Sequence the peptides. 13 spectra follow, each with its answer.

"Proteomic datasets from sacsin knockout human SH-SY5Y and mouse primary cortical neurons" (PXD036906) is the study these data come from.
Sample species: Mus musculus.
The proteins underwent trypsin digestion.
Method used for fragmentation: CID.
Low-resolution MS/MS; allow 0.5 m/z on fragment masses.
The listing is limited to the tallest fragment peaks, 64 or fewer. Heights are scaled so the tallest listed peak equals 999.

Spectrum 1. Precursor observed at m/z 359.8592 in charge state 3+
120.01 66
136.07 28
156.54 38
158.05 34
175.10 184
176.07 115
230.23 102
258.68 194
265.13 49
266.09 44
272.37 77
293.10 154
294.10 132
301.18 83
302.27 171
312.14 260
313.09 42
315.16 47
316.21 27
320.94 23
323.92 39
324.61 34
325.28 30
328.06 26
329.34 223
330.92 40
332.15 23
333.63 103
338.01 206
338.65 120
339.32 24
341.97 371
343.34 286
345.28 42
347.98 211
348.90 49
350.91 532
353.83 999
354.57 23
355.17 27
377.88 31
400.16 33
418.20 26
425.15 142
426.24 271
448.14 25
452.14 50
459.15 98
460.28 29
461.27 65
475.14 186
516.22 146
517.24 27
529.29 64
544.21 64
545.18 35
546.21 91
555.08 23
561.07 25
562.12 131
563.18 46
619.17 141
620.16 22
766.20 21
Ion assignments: y1 +R at 175.10, y2 +H at 312.14, y3 +F at 459.15, y3^2 at 230.23, y4 +G at 516.22, y4^2 at 258.68, y5^2 +S at 302.27, b2 +(tmt)-TS at 418.20, b3 +G at 475.14, b4 +S at 562.12, b5 +G at 619.17, b7^2 +FH at 452.14, y1-NH3 at 158.05, y5-H2O^2 at 293.10, b2-H2O at 400.16, b4-H2O at 544.21, b5-H2O^2 at 301.18, precursor-H2O^3 at 353.83, imm F at 120.01, y3+i at 460.28, y4+i at 517.24, b4+i at 563.18, b5+i at 620.16
Peptide call: (tmt)-TSGSGFHR (99%)
Modified residues: a TMT 6/10/11-plex tag on the N-terminus
Cleavages seen: 6 of 7

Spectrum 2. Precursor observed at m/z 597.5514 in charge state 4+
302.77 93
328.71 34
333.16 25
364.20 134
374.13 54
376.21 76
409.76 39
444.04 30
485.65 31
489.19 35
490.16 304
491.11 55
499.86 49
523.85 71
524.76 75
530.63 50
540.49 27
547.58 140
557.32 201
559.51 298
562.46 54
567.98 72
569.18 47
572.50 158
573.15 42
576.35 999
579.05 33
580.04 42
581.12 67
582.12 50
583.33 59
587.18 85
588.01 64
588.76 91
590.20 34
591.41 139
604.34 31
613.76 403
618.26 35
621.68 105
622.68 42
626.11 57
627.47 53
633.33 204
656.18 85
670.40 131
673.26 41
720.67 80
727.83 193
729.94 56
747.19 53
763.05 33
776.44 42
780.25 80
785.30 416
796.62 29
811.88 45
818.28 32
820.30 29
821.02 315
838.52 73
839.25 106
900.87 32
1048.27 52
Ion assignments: y9^2 at 557.32, y10^2 +L at 613.76, y11^2 +L at 670.40, y12^2 +D at 727.83, y13^2 +D at 785.30, y14^2 +A at 821.02, y15^2 +C(cam) at 900.87, y16^3 +P at 633.33, b2 +(tmt)-LF at 490.16, b3 +P at 587.18, a3 at 559.51, b2+i at 491.11
Peptide call: (tmt)-LFPC(cam)ADDLLDMHSHFLAR (99%)
Modified residues: a TMT 6/10/11-plex tag on the N-terminus and carbamidomethylation on C4
Cleavages seen: 8 of 17

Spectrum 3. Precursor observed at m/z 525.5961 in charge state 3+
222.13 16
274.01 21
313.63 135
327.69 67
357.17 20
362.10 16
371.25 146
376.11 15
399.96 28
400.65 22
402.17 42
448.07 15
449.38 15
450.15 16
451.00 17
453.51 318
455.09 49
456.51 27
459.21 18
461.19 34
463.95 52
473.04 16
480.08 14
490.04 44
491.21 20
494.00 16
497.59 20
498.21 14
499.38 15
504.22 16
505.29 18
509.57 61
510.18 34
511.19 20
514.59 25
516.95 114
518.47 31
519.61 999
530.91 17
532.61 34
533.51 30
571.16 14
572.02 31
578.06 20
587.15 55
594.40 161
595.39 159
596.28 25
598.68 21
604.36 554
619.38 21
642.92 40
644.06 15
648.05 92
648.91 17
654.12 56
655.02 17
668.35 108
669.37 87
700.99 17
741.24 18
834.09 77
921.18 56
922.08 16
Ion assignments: y3 +NIR at 402.17, y5 +MD at 648.05, y6 +W at 834.09, y7 +S at 921.18, y7^2 at 461.19, b3 +(tmt)-TWH at 654.12, b4^2 +S at 371.25, b5^2 +W at 463.95, b7^2 +MD at 587.15, y4 or b2 at 516.95, precursor-H2O^3 at 519.61, y5+i at 648.91, b3+i at 655.02, y7+i at 922.08
Peptide call: (tmt)-TWHSWMDNIR (99%)
Modified residues: a TMT 6/10/11-plex tag on the N-terminus
Cleavages seen: 4 of 9

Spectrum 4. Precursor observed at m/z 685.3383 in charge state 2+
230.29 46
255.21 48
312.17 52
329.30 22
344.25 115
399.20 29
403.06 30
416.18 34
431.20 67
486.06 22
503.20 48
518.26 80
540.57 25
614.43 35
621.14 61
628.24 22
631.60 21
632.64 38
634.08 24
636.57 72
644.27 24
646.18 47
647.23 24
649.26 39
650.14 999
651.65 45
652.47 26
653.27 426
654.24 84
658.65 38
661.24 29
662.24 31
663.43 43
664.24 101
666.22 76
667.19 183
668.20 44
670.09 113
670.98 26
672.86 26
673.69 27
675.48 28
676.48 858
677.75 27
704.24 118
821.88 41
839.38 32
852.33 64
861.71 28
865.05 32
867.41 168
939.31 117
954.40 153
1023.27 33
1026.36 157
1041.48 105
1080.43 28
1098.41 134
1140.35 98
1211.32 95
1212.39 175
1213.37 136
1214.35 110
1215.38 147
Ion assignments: y4 at 416.18, y5 +S at 503.20, y6 +Y at 666.22, y7 +W at 852.33, y8 +S at 939.31, y9 +S at 1026.36, b1 +(tmt)-N at 344.25, b2 +S at 431.20, b3 +S at 518.26, b4 +W at 704.24, b5 +Y at 867.41, b6 +S at 954.40, b7 +S at 1041.48, b8 +G at 1098.41, y3-NH3 at 312.17, y4-NH3 at 399.20, y6-NH3 at 649.26, b8-H2O at 1080.43, a5 at 839.38, precursor-H2O^2 at 676.48
Peptide call: (tmt)-NSSWYSSGPR (99%)
Modified residues: a TMT 6/10/11-plex tag on the N-terminus
Cleavages seen: 8 of 9

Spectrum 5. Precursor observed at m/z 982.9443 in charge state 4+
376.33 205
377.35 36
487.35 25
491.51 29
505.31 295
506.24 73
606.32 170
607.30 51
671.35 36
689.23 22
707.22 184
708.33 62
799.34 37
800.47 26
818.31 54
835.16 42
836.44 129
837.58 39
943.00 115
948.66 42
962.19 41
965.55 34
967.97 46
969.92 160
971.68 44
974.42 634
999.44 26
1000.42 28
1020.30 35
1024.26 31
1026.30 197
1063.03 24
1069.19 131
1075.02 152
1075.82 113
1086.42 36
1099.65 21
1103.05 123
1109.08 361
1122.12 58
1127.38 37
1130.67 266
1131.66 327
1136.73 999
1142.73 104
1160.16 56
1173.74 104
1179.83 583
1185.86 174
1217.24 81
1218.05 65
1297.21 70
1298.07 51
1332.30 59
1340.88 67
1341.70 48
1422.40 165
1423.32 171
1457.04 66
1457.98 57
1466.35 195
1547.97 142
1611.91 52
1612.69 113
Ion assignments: y1 +K(tmt) at 376.33, y2 +E at 505.31, y3 +T at 606.32, y4 +T at 707.22, y5 +E at 836.44, y6 +Y at 999.44, y7 +S at 1086.42, b5 at 799.34, b7 +SN at 1000.42, b21^2 at 1217.24, b22^2 +C(cam) at 1297.21, b24^2 +SY at 1422.40, b27^2 +SYE at 1611.91, y2-H2O at 487.35, b19-H2O^2 at 1122.12, y1+i at 377.35, y2+i at 506.24, y3+i at 607.30, y4+i at 708.33, y5+i at 837.58
Peptide call: (tmt)-LLDDISNGYDDTEDGGHTLGDC(cam)SYSYETTEK(tmt) (99%)
Modified residues: a TMT 6/10/11-plex tag on the N-terminus, carbamidomethylation on C22 and a TMT 6/10/11-plex tag on K31
Cleavages seen: 11 of 30

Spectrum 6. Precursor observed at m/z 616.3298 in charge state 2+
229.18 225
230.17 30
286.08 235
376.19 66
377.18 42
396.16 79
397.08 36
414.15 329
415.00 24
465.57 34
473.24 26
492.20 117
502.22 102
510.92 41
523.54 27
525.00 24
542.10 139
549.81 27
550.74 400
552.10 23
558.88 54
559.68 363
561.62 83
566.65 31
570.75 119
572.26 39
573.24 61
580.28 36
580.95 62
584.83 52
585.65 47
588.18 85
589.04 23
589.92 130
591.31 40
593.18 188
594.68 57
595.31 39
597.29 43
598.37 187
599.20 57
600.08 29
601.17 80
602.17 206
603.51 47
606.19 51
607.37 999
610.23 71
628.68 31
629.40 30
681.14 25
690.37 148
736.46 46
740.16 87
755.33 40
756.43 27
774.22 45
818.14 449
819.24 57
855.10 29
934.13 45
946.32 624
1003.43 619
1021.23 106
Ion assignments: y2 +PI at 229.18, y3 +G at 286.08, y4 +Q at 414.15, y5 +Q at 542.10, y7 +PT at 740.16, b2 +(tmt)-FD at 492.20, b4 +PT at 690.37, b5 +Q at 818.14, b6 +Q at 946.32, b7 +G at 1003.43, precursor-H2O^2 at 607.37, y4+i at 415.00, b5+i at 819.24
Peptide call: (tmt)-FDPTQQGPI (99%)
Modified residues: a TMT 6/10/11-plex tag on the N-terminus
Cleavages seen: 5 of 8

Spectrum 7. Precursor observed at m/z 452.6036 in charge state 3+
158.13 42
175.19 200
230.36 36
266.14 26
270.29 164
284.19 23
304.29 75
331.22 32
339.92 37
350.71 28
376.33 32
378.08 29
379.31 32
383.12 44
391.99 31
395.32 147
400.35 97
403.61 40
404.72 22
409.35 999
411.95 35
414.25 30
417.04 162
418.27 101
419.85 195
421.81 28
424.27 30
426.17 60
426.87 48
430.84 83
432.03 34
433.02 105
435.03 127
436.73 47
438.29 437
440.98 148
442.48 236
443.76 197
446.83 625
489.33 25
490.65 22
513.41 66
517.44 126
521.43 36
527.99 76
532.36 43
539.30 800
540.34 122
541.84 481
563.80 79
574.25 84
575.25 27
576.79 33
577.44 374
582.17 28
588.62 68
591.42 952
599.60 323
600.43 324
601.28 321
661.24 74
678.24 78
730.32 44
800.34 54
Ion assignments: y1 +R at 175.19, y4 +PAV at 442.48, y5 +P at 539.30, y5^2 at 270.29, y7^2 +SR at 391.99, y10^2 +SVG at 513.41, b3 +(tmt)-TSV at 517.44, b4 +G at 574.25, b6^2 +SR at 409.35, b9^2 +PPA at 541.84, b10^2 +V at 591.42, a3 at 489.33, b2-H2O or b6-H2O^2 at 400.35, precursor-H2O^3 at 446.83, y5+i at 540.34, b4+i at 575.25
Peptide call: (tmt)-TSVGSRPPAVR (99%)
Modified residues: a TMT 6/10/11-plex tag on the N-terminus
Cleavages seen: 7 of 10

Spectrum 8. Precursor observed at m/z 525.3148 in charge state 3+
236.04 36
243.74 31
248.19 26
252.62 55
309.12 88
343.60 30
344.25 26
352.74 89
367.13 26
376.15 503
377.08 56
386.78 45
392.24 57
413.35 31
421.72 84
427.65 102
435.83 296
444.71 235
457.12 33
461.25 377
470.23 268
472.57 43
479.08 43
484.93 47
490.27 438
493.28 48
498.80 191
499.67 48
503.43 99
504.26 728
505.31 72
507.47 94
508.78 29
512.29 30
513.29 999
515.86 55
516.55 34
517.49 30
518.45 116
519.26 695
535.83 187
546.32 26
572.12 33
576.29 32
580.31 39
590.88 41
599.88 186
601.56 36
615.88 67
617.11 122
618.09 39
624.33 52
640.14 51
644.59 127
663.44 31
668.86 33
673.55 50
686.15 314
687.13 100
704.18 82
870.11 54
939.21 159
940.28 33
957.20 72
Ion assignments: y1 +K(tmt) at 376.15, y2 +Q at 504.26, y3 +L at 617.11, y3^2 at 309.12, y4 +S at 704.18, y4^2 at 352.74, y6^2 +PS at 444.71, b3 +(tmt)-TQL at 572.12, b4 +N at 686.15, b7 +PSS at 957.20, b7^2 at 479.08, b8^2 +L at 535.83, b9^2 +Q at 599.88, b7-H2O at 939.21, b7-H2O^2 at 470.23, b6^2 or y6-H2O^2 at 435.83, precursor-H2O^3 at 519.26, y1+i at 377.08, y2+i at 505.31, y3+i at 618.09, b4+i at 687.13, b7-H2O+i at 940.28
Peptide call: (tmt)-TQLNPSSLQK(tmt) (99%)
Modified residues: a TMT 6/10/11-plex tag on the N-terminus and a TMT 6/10/11-plex tag on K10
Cleavages seen: 6 of 9

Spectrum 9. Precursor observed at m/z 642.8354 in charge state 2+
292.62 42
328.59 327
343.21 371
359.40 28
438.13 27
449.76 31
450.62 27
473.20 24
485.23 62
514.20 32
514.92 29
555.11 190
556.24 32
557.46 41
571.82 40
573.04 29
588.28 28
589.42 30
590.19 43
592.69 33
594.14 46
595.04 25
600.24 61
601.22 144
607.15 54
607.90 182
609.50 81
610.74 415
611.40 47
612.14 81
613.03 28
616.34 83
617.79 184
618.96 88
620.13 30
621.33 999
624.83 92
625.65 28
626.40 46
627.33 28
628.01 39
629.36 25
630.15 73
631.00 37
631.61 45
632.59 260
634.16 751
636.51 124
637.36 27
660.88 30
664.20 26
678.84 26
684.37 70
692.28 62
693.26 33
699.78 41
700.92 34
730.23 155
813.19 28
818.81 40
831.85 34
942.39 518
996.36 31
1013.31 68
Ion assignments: y3 +APR at 343.21, y5 +PD at 555.11, y6 +E at 684.37, y7 +E at 813.19, b3 +(tmt)-ELE at 601.22, b4 +E at 730.23, b6 +PD at 942.39, b7 +A at 1013.31, precursor-H2O^2 at 634.16, y5+i at 556.24
Peptide call: (tmt)-ELEEPDAPR (95%)
Modified residues: a TMT 6/10/11-plex tag on the N-terminus
Cleavages seen: 5 of 8

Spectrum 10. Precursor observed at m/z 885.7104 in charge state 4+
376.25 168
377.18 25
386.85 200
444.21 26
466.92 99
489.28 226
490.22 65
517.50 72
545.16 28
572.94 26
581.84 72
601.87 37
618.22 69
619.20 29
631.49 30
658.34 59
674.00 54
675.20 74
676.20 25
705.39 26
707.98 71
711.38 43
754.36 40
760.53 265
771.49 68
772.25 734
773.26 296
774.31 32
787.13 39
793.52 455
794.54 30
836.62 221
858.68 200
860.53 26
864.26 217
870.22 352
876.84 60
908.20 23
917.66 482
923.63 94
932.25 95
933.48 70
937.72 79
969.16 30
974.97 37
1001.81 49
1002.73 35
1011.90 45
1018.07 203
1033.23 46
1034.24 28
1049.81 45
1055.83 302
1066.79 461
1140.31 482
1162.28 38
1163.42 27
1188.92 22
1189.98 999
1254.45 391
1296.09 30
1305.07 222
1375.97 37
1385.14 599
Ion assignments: y1 +K(tmt) at 376.25, y2 +L at 489.28, y3 +E at 618.22, y4 +G at 675.20, y5 +P at 772.25, y5^2 at 386.85, y6 +C(cam) at 932.25, y6^2 at 466.92, y7 +T at 1033.23, y8 +E at 1162.28, b16^2 at 1001.81, b17^2 +E at 1066.79, b18^2 +F at 1140.31, b19^2 +V at 1189.98, b20^2 +E at 1254.45, b21^2 +T at 1305.07, b22^2 +C(cam) at 1385.14, y5-H2O at 754.36, y1+i at 377.18, y2+i at 490.22, y3+i at 619.20, y4+i at 676.20, y5+i at 773.26, y7+i at 1034.24, y8+i at 1163.42
Peptide call: (tmt)-SDTLQISDLLVSESREEFVETC(cam)PGELK(tmt) (99%)
Modified residues: a TMT 6/10/11-plex tag on the N-terminus, carbamidomethylation on C22 and a TMT 6/10/11-plex tag on K27
Cleavages seen: 11 of 26

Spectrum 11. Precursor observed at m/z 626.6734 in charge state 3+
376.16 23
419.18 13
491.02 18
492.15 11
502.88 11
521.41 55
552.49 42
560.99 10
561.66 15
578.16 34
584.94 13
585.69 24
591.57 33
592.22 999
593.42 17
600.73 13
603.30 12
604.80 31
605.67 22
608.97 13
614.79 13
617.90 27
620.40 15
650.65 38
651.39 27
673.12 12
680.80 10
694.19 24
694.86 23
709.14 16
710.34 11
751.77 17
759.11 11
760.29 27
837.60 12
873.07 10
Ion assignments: y1 +K(tmt) at 376.16, y3 +SD at 578.16, b8^2 at 521.41, b10^2 +QM at 650.65, b11^2 +S at 694.19
Peptide call: (tmt)-IAENLGDVQMSDK(tmt) (90%)
Modified residues: a TMT 6/10/11-plex tag on the N-terminus and a TMT 6/10/11-plex tag on K13
Cleavages seen: 4 of 12

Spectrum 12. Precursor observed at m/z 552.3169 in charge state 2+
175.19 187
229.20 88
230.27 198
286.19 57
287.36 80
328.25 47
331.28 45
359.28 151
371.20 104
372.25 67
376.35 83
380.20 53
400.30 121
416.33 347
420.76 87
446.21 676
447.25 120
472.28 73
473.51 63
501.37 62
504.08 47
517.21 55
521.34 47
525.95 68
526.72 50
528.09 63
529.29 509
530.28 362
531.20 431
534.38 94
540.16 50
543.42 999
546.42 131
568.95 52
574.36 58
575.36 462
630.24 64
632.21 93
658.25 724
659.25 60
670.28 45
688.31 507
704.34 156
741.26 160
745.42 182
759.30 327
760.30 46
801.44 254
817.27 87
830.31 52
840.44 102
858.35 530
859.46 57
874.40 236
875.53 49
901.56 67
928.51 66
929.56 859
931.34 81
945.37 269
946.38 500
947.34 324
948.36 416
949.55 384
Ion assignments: y1 +R at 175.19, y4 +TVA at 446.21, y5 +E at 575.36, y6 +E at 704.34, y7 +L at 817.27, b1 +(tmt)-G at 287.36, b2 +L at 400.30, b3 +E at 529.29, b4 +E at 658.25, b5 +T at 759.30, b6 +V at 858.35, b7 +A at 929.56, y2-NH3 at 229.20, y3-NH3 at 328.25, b5-H2O at 741.26, b6-H2O at 840.44, a3 at 501.37, a4 at 630.24, a7 at 901.56, precursor-H2O^2 at 543.42, y4+i at 447.25, b4+i at 659.25, b5+i at 760.30, b6+i at 859.46
Peptide call: (tmt)-GLEETVAR (99%)
Modified residues: a TMT 6/10/11-plex tag on the N-terminus
Cleavages seen: 7 of 7

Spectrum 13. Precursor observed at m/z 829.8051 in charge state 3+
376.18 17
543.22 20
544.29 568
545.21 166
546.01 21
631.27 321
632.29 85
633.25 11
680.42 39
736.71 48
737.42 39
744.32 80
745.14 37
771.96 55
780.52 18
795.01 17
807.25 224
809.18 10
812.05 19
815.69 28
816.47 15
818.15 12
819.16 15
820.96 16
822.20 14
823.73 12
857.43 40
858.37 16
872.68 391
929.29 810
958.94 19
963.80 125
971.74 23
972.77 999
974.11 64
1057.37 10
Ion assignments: y3 +PAK(tmt) at 544.29, y4 +S at 631.27, y5 +I at 744.32, y6 +L at 857.43, b11^2 at 680.42, b12^2 +L at 736.71, b14^2 +SA at 815.69, b15^2 +L at 872.68, b16^2 +I at 929.29, b17^2 +S at 972.77, b14-H2O^2 or b14-NH3^2 at 807.25, b17-H2O^2 or b17-NH3^2 at 963.80, y3+i at 545.21, y4+i at 632.29, y5+i at 745.14, y6+i at 858.37
Peptide call: (tmt)-ANNSGVSLC(cam)NLLSALISPAK(tmt) (90%)
Modified residues: a TMT 6/10/11-plex tag on the N-terminus, carbamidomethylation on C9 and a TMT 6/10/11-plex tag on K20
Cleavages seen: 6 of 19